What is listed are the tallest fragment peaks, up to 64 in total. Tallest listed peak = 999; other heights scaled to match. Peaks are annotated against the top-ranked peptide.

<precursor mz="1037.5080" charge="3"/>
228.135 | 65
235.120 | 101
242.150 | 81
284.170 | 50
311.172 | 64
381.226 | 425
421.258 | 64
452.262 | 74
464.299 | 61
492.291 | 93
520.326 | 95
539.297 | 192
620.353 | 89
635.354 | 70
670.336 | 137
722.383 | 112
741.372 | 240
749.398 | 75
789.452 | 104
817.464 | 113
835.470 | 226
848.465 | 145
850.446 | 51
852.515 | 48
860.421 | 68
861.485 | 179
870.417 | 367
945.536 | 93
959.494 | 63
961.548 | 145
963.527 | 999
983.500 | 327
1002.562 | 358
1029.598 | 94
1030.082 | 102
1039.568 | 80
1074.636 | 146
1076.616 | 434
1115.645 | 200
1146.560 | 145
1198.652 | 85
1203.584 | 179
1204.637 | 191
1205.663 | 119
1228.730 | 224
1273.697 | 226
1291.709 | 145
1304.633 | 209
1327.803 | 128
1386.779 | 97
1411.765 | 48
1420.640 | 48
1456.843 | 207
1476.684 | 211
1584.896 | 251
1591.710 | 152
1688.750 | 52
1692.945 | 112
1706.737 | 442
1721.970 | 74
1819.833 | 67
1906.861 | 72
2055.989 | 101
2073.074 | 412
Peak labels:
284.170,y2 +HK
381.226,y3 +P
452.262,y4 +A
539.297,y5 +S
670.336,y6 +M
741.372,y7 +A
870.417,y8 +E
983.500,y9 +I
1146.560,y10 +Y
1203.584,y11 +G
1304.633,y12 +T
1476.684,y14 +GD
1591.710,y15 +D
1706.737,y16 +D
1819.833,y17 +I
1906.861,y18 +S
421.258,b4
520.326,b5 +V
635.354,b6 +D
722.383,b7 +S
835.470,b8 +L
963.527,b9 +Q
1076.616,b10 +I
1291.709,b12 +QS
817.464,b8-18
1273.697,b12-18
1386.779,b13-18
235.120,internal PH
242.150,internal LQ
Top hit: IGLHVDSLQIQSIDDGDTGYIEAMSAPHK - 99%
Modified residues: none
Chemical formula: C134H212N36O47S
Calculated monoisotopic mass: 3109.5026 Da
Backbone bonds with an ion: 23 of 28
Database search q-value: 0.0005
Protein: SPFH domain / Band 7 family protein (SRIMR7_17905, A0ABY3Z2F7)
Protein positions: 145-173
Measured neutral mass: 3109.502 Da
Stretches of unproven order: I1-H4, G16-D17, H28-K29

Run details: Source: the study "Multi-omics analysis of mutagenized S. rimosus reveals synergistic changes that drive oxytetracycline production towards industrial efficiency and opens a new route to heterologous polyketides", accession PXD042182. Species sampled: Streptomyces rimosus subsp. rimosus. Experimental condition: material: cells. enzyme=trypsin. Mass spectrometer: Q Exactive HF. The software merged each recognised isotope cluster into one peak at charge 1.